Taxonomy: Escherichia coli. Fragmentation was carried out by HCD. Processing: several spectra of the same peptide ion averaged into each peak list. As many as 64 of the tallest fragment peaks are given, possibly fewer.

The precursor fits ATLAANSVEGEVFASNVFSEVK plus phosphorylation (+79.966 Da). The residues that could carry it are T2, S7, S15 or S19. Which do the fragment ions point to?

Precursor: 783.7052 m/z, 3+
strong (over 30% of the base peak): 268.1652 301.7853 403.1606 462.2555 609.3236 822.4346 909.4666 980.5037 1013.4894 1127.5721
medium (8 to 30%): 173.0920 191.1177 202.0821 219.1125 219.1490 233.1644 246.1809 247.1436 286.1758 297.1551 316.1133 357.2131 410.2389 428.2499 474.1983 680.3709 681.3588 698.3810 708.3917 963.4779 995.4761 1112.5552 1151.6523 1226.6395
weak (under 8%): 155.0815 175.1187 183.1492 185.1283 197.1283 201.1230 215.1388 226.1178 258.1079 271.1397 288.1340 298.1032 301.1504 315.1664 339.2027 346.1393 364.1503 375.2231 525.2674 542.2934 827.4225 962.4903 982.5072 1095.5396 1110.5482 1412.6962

ATLAANS[Phospho]VEGEVFASNVFSEVK, modified at S7. The site that agrees with b2 at 173.0920, b3 at 286.1758 and b5 at 428.2499 is S7 and not T2. S7 accounts for y8 at 909.4666, y9 at 980.5037 and y10 at 1127.5721, which S15 cannot do. y8 at 909.4666, y9 at 980.5037 and y10 at 1127.5721: consistent with S7, not with S19.

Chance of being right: 99%
What each peak is: 246.1809 -> y2, 375.2231 -> y3, 462.2555 -> y4, 609.3236 -> y5, 708.3917 -> y6, 822.4346 -> y7, 909.4666 -> y8, 980.5037 -> y9, 1127.5721 -> y10, 1226.6395 -> y11, 1412.6962 -> y13, 173.0920 -> b2, 286.1758 -> b3, 357.2131 -> b4, 428.2499 -> b5, 542.2934 -> b6, 962.4903 -> y9-H2O, 963.4779 -> y9-NH3, 1110.5482 -> y10-NH3, 155.0815 -> b2-H2O, 268.1652 -> b3-H2O, 339.2027 -> b4-H2O, 410.2389 -> b5-H2O, 525.2674 -> b6-NH3, 185.1283 -> int(LA), 191.1177 -> int(FA-CO), 197.1283 -> int(TL-H2O), 202.0821 -> int(SN), 215.1388 -> int(TL), 219.1125 -> int(FA), 219.1490 -> int(VF-CO), 247.1436 -> int(VF), 298.1032 -> int(EGE-H2O), 301.1504 -> int(SNV), 316.1133 -> int(EGE), 346.1393 -> int(FSE-H2O), 364.1503 -> int(FSE)